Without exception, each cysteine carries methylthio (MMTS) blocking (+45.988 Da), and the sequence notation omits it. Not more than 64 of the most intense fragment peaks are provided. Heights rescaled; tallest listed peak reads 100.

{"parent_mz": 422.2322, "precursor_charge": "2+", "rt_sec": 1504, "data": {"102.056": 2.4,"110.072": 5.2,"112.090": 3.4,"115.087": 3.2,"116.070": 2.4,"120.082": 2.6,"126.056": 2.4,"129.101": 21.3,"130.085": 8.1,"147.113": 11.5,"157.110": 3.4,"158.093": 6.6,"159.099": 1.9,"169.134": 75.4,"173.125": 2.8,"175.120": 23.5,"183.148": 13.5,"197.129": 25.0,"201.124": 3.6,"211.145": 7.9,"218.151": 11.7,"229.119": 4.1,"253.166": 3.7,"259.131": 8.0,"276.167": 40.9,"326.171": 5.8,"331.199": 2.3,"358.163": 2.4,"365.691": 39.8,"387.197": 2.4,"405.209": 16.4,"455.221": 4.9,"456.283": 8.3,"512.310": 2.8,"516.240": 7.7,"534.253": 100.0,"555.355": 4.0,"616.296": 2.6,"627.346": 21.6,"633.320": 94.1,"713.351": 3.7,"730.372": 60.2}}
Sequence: IPVEETR
Match probability: 0.99
Close rivals: -
Calculated monoisotopic mass: 842.4498 Da | Precursor error: +0.1 ppm | Matched intensity: 80% | Backbone bonds with an ion: 6 of 6 | Observed mass: 842.450 Da | Order taken from the database: none
Marked peaks: E immonium 102.056, y_1-H2O 157.110, y_1-NH3 158.093, int PV-CO 169.134, y_1 175.120, a_2 183.148, int PV 197.129, int VE-CO 201.124, b_2 211.145, int VE 229.119, y_2 276.167, int PVE 326.171, int VEE 358.163, y_6 2+ 365.691, y_3-H2O 387.197, y_3 405.209, y_4-H2O 516.240, y_4 534.253, y_5-NH3 616.296, y_5 633.320, y_6-NH3 713.351, y_6 730.372

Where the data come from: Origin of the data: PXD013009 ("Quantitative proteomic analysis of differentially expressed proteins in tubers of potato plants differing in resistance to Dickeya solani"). Organism(s): Solanum tuberosum. Recorded for this sample: material: tuber tissue. The peptides result from digestion with trypsin. Acquired on Q Exactive.